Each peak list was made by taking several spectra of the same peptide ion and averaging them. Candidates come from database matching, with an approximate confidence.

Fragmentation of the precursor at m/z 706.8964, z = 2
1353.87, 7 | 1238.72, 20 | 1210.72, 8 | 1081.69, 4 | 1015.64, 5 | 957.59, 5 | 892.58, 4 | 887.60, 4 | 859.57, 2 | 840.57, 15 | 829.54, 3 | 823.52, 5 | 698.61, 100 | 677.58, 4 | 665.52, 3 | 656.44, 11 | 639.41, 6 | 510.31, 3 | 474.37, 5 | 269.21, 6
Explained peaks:
* 474.37 = y4
* 1015.64 = y9
* 656.44 = b5
* 840.57 = b7
* 1238.72 = b11
* 510.31 = b4-17
* 639.41 = b5-17
* 823.52 = b7-17
* 1081.69 = a10
* 1210.72 = a11
Candidates, best first:
1. RQLEEIAVGLER, 90%
Elemental formula: C60H105N19O20 | Calculated monoisotopic mass: 1411.7783 Da | Explained intensity: 37% | Order not fixed by the main ion series: R1-L3, I6-A7, G9-E11

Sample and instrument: Source species: Zea mays. Acquired with HCD fragmentation. Fragment m/z values are accurate only to about 0.5.